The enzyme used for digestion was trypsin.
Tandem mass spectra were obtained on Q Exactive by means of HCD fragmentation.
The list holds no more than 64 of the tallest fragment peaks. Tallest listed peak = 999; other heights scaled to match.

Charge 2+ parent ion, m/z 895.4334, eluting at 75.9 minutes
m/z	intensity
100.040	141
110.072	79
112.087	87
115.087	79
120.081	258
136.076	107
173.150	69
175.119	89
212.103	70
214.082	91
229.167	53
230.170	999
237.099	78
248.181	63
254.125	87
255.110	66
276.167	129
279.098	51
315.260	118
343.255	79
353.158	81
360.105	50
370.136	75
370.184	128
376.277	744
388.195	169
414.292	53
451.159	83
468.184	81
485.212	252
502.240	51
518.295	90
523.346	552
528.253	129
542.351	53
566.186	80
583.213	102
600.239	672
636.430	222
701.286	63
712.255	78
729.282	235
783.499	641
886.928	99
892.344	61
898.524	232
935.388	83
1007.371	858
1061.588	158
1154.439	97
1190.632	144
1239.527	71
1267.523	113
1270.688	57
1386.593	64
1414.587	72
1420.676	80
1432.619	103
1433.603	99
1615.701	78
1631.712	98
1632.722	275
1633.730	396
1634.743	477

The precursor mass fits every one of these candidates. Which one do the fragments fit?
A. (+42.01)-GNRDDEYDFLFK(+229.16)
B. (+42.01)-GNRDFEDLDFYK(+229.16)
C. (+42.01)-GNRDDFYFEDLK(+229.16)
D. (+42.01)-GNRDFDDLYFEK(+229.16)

Choice A, (+42.01)-GNRDDEYDFLFK(+229.16). Matched b and y ion counts: 19 for A, 7 for B, 9 for C and 7 for D.

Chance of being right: 99%
Labelled peaks: {"100.04": "b1", "112.09": "immonium R-NH3", "120.08": "immonium F", "136.08": "immonium Y", "214.08": "b2", "230.17": "cleaved tag", "279.10": "internal-YD", "353.16": "b3-NH3", "360.11": "internal-DDE", "370.18": "b3", "376.28": "y1", "468.18": "b4-NH3", "485.21": "b4", "523.35": "y2", "583.21": "b5-NH3", "600.24": "b5", "636.43": "y3", "701.29": "a6", "712.26": "b6-NH3", "729.28": "b6", "783.50": "y4", "886.93": "precursor-NH3++", "892.34": "b7", "898.52": "y5", "1007.37": "b8", "1061.59": "y6", "1154.44": "b9", "1190.63": "y7", "1239.53": "a10", "1267.52": "b10", "1386.59": "a11", "1414.59": "b11", "1420.68": "y9"}